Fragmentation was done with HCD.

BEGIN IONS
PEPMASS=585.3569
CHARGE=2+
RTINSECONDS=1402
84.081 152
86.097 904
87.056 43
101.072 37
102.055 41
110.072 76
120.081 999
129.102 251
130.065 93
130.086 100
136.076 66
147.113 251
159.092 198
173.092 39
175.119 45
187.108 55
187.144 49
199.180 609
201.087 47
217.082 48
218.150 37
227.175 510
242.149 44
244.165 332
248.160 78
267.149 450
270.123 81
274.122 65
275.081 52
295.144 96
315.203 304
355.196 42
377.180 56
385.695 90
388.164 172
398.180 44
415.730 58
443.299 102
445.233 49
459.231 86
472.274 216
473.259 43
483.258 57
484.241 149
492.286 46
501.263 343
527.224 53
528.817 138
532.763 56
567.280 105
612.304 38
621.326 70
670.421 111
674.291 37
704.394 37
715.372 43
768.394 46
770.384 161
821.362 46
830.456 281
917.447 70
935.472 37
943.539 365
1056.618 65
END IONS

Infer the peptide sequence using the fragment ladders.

The neutral mass of the precursor (m/z 585.3569, 2+) is 1168.699 Da.

y ions in order from the C-terminus, measured from water plus a proton (19.018):
y1 147.113: +128.095 = K
y2 218.150: +71.037 = A
y3 315.203: +97.053 = P
y4 443.299: +128.096 = K
y6 670.421: +227.122 = possibly A + R, or L/I + N, or Q + V
y7 830.456: +160.035 = C(+57.02)
y8 943.539: +113.083 = L/I
y9 1056.618: +113.079 = L/I
Last y -> MH+ (whole peptide): 113.09 = L/I

What the steps support is LLLC(+57.02)<227.122>KPAK; they leave the rest open. Read L as L or I.

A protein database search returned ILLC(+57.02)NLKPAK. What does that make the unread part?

The gap of 227.122 is NL, calculated 227.127.
The peptide's calculated mass is 1168.700 Da.

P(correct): 99%
Annotation:
mz,ion
86.097,L/I immonium
199.180,a2
227.175,b2
943.539,y8
315.203,y3
830.456,y7
129.102,y1-H2O
147.113,y1
472.274,y8(2+)
388.164,int. LC(+57.02)N
84.081,K-NH3 immonium
528.817,y9(2+)
670.421,y6
443.299,y4
130.086,y1-NH3
274.122,int. LC(+57.02)
1056.618,y9
415.730,y7(2+)
275.081,int. C(+57.02)N
87.056,N immonium
218.150,y2